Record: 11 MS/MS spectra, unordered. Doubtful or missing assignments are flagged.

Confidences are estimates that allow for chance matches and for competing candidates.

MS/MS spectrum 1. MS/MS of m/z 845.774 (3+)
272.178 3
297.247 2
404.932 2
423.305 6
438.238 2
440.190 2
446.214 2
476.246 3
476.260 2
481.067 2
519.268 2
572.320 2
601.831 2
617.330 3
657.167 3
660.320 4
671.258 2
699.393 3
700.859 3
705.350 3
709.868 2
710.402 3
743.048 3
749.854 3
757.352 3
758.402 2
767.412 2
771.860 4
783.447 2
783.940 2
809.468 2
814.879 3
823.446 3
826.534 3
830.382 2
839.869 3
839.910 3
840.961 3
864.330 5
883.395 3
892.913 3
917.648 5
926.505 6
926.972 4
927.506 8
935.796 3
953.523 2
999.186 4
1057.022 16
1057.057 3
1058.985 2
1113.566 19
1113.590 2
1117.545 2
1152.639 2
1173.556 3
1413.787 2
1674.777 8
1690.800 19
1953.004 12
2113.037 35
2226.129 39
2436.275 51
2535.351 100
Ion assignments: no assignments
Call: unassigned

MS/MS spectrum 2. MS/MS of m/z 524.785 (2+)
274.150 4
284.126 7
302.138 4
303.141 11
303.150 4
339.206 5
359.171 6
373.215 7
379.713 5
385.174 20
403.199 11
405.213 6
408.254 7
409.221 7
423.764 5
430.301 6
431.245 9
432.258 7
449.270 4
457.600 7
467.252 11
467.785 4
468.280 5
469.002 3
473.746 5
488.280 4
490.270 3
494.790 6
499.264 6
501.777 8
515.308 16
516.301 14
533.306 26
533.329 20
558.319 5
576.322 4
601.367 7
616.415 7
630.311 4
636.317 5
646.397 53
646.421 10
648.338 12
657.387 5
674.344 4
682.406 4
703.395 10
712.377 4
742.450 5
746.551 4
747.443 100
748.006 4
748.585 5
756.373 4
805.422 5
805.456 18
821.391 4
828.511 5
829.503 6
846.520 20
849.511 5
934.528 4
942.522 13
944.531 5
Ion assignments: 432.258: y3 +REK, 533.306: y4 +T, 646.397: y5 +I, 747.443: y6 +T, 846.520: y7 +V, 423.764: y7^2, 302.138: b3 +DSV, 515.308: y4-H2O, 828.511: y7-H2O, 284.126: b3-H2O, 385.174: b4-H2O
Call: DSVTITREK (near certain)

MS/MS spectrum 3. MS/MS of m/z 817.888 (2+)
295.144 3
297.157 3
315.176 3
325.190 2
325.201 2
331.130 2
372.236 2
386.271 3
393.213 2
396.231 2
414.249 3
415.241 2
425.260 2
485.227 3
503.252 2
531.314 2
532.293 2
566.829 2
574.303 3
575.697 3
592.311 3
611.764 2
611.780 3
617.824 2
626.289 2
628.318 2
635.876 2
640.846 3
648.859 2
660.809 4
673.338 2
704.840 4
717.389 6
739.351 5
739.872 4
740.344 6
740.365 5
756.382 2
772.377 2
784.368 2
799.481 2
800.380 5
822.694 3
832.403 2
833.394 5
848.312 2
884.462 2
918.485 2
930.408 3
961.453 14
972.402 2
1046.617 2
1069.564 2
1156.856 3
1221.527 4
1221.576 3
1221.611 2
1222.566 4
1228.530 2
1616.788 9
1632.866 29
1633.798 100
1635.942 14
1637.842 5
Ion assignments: 717.389: y5, 832.403: y6 +D, 961.453: y7 +E, 739.351: y12^2, 673.338: b7, 297.157: b4-H2O, 396.231: b5-H2O, 784.368: b8-H2O
Call: GVASVC[Carbamidomethyl]VEDWNNRK picked at isotope +1 (toss-up)

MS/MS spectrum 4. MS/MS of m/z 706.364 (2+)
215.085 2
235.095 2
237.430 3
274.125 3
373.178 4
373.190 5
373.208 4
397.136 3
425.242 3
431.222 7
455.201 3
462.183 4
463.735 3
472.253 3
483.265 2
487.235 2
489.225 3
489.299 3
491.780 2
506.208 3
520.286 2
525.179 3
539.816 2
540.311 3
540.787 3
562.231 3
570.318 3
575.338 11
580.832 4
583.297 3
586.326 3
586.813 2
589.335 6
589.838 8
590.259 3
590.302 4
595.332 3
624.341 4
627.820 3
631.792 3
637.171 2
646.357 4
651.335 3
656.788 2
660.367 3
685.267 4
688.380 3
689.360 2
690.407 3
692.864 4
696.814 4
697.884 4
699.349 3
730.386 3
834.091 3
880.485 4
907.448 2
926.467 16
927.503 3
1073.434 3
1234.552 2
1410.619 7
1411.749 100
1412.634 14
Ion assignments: 235.095: y2 +SE, 431.222: y4 +PV, 660.367: y6 +KT, 926.467: y8 +HE, 463.735: y8^2, 520.286: y9^2 +L, 274.125: b2 +LC[Carbamidomethyl], 373.190: b3 +V, 880.485: b7, 589.335: b10^2 +TPV, 624.341: b11-NH3^2, 1411.749: precursor, 589.838: b10^2+i
Call: LC[Carbamidomethyl]VLHEKTPVSE (likely)

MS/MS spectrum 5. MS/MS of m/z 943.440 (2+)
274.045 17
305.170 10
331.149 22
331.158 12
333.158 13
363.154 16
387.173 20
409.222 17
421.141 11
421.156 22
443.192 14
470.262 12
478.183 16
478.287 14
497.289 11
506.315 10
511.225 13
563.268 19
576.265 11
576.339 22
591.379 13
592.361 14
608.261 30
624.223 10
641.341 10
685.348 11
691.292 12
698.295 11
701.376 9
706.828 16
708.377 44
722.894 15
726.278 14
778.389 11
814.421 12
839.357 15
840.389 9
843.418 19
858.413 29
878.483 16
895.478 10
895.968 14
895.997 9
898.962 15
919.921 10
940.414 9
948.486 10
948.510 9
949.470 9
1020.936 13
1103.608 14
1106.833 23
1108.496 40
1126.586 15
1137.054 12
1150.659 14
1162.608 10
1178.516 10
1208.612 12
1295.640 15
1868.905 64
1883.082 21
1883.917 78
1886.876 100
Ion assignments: 409.222: y3 +FSR, 708.377: y6 +AEV, 878.483: y8 +AV, 1208.612: y11 +N[Deamidated]NT, 1295.640: y12 +S, 778.389: y14^2 +M[Oxidation]I, 858.413: y15^2 +C[Carbamidomethyl], 331.149: b3 +AVC[Carbamidomethyl], 478.183: b4 +M[Oxidation], 1178.516: b11
Call: AVC[Carbamidomethyl]M[Oxidation]ISN[Deamidated]NTAVAEVFSR (toss-up) / AVC[Carbamidomethyl]M[Oxidation]ISNN[Deamidated]TAVAEVFSR (long shot)

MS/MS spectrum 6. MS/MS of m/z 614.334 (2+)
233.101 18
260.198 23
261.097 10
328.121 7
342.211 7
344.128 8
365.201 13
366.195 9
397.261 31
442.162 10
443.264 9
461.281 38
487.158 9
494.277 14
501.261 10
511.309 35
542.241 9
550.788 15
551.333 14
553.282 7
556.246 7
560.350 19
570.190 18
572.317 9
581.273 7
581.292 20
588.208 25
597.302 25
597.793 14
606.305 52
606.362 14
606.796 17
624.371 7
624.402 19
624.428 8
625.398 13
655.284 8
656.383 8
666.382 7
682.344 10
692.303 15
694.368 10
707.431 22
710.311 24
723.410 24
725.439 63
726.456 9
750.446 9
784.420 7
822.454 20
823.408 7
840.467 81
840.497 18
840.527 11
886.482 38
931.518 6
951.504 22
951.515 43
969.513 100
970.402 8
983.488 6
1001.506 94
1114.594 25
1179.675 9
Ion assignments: 461.281: y3 +K[Carbamidomethyl]EK, 560.350: y4 +V, 723.410: y5 +Y, 886.482: y6 +Y, 1001.506: y7 +D, 501.261: y7^2, 1114.594: y8 +I, 342.211: b3 +LID, 443.264: y3-H2O, 983.488: y7-H2O
Call: LIDYYVK[Carbamidomethyl]EK (toss-up) / LIDYYVKE[Carbamidomethyl]K (long shot)

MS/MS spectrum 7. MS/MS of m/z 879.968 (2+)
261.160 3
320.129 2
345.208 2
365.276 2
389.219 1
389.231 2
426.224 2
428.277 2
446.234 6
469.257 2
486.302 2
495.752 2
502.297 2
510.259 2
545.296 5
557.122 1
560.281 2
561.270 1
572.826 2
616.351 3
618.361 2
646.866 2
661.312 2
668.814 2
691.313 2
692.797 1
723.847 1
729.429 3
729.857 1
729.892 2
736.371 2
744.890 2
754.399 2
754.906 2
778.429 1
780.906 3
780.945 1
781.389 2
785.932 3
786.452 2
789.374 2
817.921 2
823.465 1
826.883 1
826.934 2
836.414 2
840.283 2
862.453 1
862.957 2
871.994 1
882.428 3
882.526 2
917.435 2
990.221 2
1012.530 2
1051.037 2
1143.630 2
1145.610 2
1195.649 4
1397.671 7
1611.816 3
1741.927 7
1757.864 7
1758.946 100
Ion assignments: 261.160: y2 +NK, 389.219: y3 +Q, 502.297: y4 +I, 616.351: y5 +N, 729.429: y6 +L, 785.932: y13^2, 446.234: b4, 545.296: b5 +V, 789.374: b7 +DE, 917.435: b8 +Q, 1758.946: precursor
Call: STKEVDEQILNIQNK (very likely)

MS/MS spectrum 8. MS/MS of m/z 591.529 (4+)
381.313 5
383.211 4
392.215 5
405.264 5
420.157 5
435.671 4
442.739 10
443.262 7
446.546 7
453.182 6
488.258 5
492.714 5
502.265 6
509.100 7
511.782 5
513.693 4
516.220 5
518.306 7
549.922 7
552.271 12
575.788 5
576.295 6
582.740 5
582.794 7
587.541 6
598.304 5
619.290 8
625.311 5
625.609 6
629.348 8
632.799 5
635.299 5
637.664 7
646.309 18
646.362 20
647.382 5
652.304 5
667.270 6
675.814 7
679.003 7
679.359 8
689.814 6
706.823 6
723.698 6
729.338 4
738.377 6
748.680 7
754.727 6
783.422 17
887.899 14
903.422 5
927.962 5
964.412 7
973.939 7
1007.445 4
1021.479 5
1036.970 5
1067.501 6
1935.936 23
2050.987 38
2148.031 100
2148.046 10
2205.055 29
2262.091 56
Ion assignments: 518.306: y5, 646.362: y7 +GA, 783.422: y8 +H, 392.215: y8^2, 442.739: y9^2 +T, 575.788: y11^2 +EH, 1935.936: y18, 2050.987: y19 +N[Deamidated], 2148.031: y20 +P, 2205.055: y21 +G, 2262.091: y22 +G, 887.899: b17^2, 383.211: y8-H2O^2, 502.265: y10-H2O^2, 1067.501: b11-NH3, 576.295: y11^2+i
Call: TGGPN[Deamidated]GSIRNEEEHTHGANSGLK (likely) / TGGPNGSIRN[Deamidated]EEEHTHGANSGLK (long shot)

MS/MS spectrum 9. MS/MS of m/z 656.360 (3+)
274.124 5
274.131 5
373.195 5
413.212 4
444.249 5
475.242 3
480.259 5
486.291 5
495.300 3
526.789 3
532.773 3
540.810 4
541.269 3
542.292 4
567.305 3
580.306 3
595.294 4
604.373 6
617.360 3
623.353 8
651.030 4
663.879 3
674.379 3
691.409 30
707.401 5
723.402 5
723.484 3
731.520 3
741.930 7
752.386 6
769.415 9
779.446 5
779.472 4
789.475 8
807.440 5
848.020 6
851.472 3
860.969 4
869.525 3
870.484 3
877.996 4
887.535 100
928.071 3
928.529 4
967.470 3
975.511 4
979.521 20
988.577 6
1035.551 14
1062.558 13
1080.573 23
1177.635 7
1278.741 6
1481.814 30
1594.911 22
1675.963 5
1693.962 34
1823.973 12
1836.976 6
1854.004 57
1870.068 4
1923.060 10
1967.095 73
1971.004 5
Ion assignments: 604.373: y5, 1481.814: y12, 1594.911: y13 +L, 1693.962: y14 +V, 1854.004: y15 +C[Carbamidomethyl], 274.124: b2 +LC[Carbamidomethyl], 373.195: b3 +V, 752.386: b6 +LHE, 1177.635: b10, 663.879: y11-H2O^2, 1675.963: y14-H2O, 1836.976: y15-NH3, 851.472: b14-H2O^2, 1967.095: precursor
Call: LC[Carbamidomethyl]VLHEKTPVWEKVTK (long shot)

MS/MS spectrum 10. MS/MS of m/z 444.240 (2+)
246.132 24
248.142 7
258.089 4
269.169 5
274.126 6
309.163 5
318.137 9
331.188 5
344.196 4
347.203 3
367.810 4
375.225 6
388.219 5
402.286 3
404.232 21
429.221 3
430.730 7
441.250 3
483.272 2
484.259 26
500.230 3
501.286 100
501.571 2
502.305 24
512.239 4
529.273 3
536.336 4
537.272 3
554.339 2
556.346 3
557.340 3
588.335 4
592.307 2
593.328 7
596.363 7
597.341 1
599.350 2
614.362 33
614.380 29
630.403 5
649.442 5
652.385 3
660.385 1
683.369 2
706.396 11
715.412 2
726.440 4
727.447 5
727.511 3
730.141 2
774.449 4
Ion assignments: 347.203: y3 +ATR, 404.232: y4 +G, 501.286: y5 +P, 614.362: y6 +L, 727.447: y7 +L, 274.126: b2 +C[Carbamidomethyl]L, 484.259: b4 +LP, 483.272: y5-H2O, 596.363: y6-H2O, 597.341: y6-NH3, 246.132: a2
Call: C[Carbamidomethyl]LLPGATR (near certain)

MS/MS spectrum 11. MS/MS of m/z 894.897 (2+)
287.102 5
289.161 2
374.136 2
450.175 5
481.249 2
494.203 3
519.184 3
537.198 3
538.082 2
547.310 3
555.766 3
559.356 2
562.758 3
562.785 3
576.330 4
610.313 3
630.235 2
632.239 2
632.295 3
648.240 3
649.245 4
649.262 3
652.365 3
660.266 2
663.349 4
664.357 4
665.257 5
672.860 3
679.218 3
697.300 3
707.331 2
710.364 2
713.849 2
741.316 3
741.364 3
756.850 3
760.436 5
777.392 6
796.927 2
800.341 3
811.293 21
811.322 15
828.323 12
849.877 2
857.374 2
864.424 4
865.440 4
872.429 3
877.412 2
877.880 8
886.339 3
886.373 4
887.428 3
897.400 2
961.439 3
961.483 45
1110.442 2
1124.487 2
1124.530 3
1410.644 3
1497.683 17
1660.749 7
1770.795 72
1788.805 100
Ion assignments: 289.161: y2 +NR, 663.349: y6, 777.392: y7 +N, 864.424: y8 +S, 961.483: y9 +P, 481.249: y9^2, 1124.530: y10 +Y, 562.785: y10^2, 1410.644: y13 +N[Deamidated]GN, 1497.683: y14 +S, 1660.749: y15 +Y, 665.257: b6, 828.323: b7 +Y, 697.300: y13-NH3^2, 648.240: b6-NH3, 811.293: b7-NH3, 886.373: precursor-NH3^2, 1788.805: precursor, 287.102: internal N[Deamidated]GN, 374.136: internal SN[Deamidated]GN
Call: QYSN[Deamidated]GNYPSNSSSLNR (very likely) / QYSNGN[Deamidated]YPSNSSSLNR (long shot)

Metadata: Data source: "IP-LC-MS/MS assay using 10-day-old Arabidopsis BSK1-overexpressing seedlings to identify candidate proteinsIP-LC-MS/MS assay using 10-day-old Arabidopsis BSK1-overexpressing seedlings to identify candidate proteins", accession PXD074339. Species: Arabidopsis thaliana. Experimental condition: material: seedlings; time: 10 days; extract: anti-GFP immunoprecipitation. Proteins were proteolysed with trypsin. Measured on timsTOF Pro (CID).